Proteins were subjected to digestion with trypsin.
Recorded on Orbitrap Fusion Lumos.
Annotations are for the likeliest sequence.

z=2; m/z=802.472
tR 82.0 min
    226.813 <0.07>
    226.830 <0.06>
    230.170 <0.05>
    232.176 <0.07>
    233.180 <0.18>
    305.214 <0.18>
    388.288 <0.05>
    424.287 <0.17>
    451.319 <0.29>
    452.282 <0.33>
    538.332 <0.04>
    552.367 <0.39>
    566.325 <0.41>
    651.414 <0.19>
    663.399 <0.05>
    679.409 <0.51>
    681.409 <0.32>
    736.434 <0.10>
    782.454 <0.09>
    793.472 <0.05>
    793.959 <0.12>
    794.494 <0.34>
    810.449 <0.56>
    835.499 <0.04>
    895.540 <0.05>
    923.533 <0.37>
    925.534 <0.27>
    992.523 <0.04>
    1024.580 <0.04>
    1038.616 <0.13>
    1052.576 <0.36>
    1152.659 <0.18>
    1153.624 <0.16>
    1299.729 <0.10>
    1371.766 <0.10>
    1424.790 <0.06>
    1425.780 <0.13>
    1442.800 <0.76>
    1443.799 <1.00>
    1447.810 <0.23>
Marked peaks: b4 at 810.449 | b3 at 679.409 | b2 at 566.325 | y2 at 552.367 | b5 at 923.533 | b6 at 1052.576 | y4 at 794.494 | b1 at 452.282 | y3 at 681.409 | y1 at 451.319 | y5 at 925.534 | a3 at 651.414 | y7 at 1152.659 | tag ion at 305.214 | a1 at 424.287 | b7 at 1153.624 | y6 at 1038.616 | precursor-NH3^2+ at 793.959 | a4 at 782.454 | y3-H2O at 663.399 | precursor-H2O^2+ at 793.472 | a5 at 895.540 | a2 at 538.332 | a6 at 1024.580
Possible peptides:
- [TMTpro]-FNLMLETK[TMTpro] | 99%
Modifications: a TMTpro tag on the N-terminus and a TMTpro tag on K8; Molecular formula: C61[13C]14H124N12[15N]4O19S; Monoisotopic mass: 1602.9300 Da; Intensity explained: 65%; Backbone bonds with an ion: 7 of 7; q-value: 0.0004